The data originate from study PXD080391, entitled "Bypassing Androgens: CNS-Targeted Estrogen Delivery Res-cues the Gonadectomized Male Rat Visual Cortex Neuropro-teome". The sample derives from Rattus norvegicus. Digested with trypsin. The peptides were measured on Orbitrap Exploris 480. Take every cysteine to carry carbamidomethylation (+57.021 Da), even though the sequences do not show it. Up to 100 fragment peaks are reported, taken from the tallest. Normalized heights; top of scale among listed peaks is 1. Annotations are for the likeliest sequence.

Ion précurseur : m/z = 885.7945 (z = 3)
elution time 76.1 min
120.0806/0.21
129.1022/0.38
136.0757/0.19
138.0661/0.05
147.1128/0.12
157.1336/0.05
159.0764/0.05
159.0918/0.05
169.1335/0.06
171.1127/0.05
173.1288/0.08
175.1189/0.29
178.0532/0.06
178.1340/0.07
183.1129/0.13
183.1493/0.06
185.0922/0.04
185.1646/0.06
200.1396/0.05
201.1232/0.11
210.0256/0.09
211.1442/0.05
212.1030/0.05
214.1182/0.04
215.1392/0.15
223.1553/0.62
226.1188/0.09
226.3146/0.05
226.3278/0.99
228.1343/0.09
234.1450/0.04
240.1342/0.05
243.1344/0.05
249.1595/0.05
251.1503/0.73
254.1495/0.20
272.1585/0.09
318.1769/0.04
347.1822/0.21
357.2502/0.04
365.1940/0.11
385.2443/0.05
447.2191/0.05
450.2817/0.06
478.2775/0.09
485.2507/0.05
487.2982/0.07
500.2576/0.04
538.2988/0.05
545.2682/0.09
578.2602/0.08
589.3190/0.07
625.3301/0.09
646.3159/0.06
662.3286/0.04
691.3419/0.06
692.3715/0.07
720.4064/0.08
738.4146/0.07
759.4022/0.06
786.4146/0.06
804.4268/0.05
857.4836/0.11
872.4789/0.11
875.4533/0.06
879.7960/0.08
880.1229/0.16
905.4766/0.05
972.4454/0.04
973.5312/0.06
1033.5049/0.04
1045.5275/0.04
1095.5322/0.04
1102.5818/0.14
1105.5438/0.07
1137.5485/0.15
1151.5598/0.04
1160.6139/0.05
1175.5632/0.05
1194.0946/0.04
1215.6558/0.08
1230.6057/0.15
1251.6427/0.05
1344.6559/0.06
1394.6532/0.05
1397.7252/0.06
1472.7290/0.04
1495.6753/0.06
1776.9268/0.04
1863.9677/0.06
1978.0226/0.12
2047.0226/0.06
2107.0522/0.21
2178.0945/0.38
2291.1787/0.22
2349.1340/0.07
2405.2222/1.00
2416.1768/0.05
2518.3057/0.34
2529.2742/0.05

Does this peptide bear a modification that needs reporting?
No reportable modification.

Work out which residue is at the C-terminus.
R, arginine.

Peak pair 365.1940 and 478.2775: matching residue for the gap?
Taking the difference yields 113.0835, in agreement with leucine or isoleucine (L/I), residue mass 113.0841.

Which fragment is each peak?
136.08 (immonium Y); 175.12 (y(1)); 200.14 (internal-LN-CO); 215.14 (internal-EL-CO); 223.16 (a(2)); 228.13 (internal-LN); 243.13 (internal-EL); 251.15 (b(2)); 347.18 (b(3)-H2O); 365.19 (b(3)); 450.28 (a(4)); 478.28 (b(4)); 487.30 (y(4)); 589.32 (y(9)++); 879.80 (precursor-H2O+++); 880.12 (precursor-NH3+++); 1045.53 (y(17)-NH3++); 1160.61 (y(9)-NH3); 1776.93 (y(14)); 1863.97 (y(15)); 1978.02 (y(16)); 2107.05 (y(17)); 2178.09 (y(18)); 2291.18 (y(19)); 2405.22 (y(20)); 2518.31 (y(21))

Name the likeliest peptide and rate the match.
1. HLNLAENSSYIHVYRELEQAIR - 99%